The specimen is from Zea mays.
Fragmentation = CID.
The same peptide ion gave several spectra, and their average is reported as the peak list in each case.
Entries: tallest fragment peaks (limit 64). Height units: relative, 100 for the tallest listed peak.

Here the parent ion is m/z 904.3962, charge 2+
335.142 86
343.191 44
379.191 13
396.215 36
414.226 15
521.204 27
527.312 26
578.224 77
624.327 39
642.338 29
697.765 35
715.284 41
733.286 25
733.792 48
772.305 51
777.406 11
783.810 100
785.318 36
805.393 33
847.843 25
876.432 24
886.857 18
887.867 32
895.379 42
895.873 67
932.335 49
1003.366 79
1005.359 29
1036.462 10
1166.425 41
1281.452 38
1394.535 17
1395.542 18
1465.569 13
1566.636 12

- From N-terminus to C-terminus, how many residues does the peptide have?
  It has 16 residues.

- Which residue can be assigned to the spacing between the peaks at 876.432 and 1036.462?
  The gap comes to 160.030. The residue that fits is cysteine (C) with carbamidomethylation, residue mass 160.031.

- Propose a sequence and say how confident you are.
  LQTALDYAC[+57.0215]GHGADC[+57.0215]R (high, 99%)

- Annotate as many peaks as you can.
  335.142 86 y2
343.191 44 b3
379.191 13 none
396.215 36 b4-18
414.226 15 b4
521.204 27 y4
527.312 26 b5
578.224 77 y5
624.327 39 b6-18
642.338 29 b6
697.765 35 y12^2+
715.284 41 y6
733.286 25 y13^2+
733.792 48 none
772.305 51 y7
777.406 11 a7
783.810 100 y14^2+
785.318 36 none
805.393 33 b7
847.843 25 y15^2+
876.432 24 b8
886.857 18 none
887.867 32 none
895.379 42 prec-18^2+
895.873 67 prec-17^2+
932.335 49 y8
1003.366 79 y9
1005.359 29 none
1036.462 10 b9
1166.425 41 y10
1281.452 38 y11
1394.535 17 y12
1395.542 18 y12 isotope
1465.569 13 y13
1566.636 12 y14

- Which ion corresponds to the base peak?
  That's y14^2+ at m/z 783.810, in other words the last 14 residues (TALDYACGHGADCR), charge 2+.

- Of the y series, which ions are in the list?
  y2, y4, y5, y6, y7, y8, y9, y10, y11, y12, y13, y14 and y15.

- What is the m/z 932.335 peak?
  The ion y8 accounts for m/z 932.335: the last 8 residues (CGHGADCR), charge 1+.